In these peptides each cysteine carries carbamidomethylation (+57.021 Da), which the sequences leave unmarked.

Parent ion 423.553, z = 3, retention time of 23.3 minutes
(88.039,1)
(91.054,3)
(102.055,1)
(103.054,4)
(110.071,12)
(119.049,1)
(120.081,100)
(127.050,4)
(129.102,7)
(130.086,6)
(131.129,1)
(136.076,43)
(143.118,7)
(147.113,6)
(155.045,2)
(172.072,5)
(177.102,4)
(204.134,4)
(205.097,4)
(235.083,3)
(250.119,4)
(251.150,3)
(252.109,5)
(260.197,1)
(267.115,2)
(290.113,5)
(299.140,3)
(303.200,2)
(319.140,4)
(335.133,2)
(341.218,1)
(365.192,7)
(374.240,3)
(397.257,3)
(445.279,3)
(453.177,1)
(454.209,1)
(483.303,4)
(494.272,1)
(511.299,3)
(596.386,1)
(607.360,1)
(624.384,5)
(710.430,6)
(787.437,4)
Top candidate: FGNYYLNHLK - almost certain, 99%
Calculated monoisotopic mass: 1267.6350 Da | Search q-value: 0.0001 | Stretches of unproven order: F1-G2
Labelled peaks: 120.081 [imm. F] | 136.076 [imm. Y] | 110.071 [imm. H] | 129.102 [y1-H2O] | 365.192 [internal LNH] | 130.086 [y1-NH3] | 147.113 [y1] | 172.072 [internal GN] | 624.384 [y5] | 252.109 [internal NH] | 319.140 [b3] | 205.097 [b2] | 177.102 [a2] | 511.299 [y4] | 251.150 [internal HL] | 397.257 [y3] | 335.133 [internal GNY] | 494.272 [y4-NH3] | 260.197 [y2] | 607.360 [y5-NH3]

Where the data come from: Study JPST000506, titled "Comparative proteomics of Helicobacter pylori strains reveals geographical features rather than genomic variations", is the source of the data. Sample details: organism: Helicobacter pylori. Protein digestion was performed with trypsin.